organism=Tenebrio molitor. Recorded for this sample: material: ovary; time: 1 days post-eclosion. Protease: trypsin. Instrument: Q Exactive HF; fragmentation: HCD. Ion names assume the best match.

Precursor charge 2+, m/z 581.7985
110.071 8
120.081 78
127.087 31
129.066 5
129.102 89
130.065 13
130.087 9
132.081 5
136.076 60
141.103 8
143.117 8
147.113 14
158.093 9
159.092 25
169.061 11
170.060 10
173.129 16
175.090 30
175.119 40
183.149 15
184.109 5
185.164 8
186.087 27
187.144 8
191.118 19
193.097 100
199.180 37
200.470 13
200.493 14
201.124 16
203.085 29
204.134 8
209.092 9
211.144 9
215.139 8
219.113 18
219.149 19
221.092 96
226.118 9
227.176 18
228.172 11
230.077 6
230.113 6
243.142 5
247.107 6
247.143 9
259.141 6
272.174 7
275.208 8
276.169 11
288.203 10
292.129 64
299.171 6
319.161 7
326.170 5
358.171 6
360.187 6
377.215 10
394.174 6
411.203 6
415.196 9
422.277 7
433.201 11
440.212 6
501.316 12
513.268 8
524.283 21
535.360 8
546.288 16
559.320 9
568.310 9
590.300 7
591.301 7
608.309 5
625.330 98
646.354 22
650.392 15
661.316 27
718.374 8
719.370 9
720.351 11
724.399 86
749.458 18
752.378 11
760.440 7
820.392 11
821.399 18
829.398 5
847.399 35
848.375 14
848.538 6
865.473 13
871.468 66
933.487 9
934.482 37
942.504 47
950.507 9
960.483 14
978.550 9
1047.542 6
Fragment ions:
Imm-F	120.081
Imm-Y	136.076
y1-NH3	158.093
int VT-CO	173.129
y1	175.119
int AF-CO	191.118
a2	193.097
int VT	201.124
int AF	219.113
int FV-CO	219.149
b2	221.092
int FV	247.143
y2-NH3	259.141
y2	276.169
b3	292.129
y3-NH3	360.187
y3	377.215
y4	524.283
y5-NH3	608.309
y5	625.330
y6	724.399
y7	871.468
y8	942.504
Best match: GYAFVTFTTR
ID confidence: 0.99
Formula: C55H79N13O15 | Matched intensity: 47% | Bond coverage: 8 of 9 | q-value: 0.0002 | Source protein: RRM domain-containing protein (GEV33_006649, A0A8J6LD27) | Protein's organism: Tenebrio molitor | Neutral mass: 1161.582 Da
Further peaks fit a co-eluting peptide: NKDPLNDTVVDLFKK, charge 3, m/z 582.65; its peaks: y1 147.113, y2 275.208, b3 358.171, y3 422.277, y4 535.360, b5 568.310, y5 650.392, y6 749.458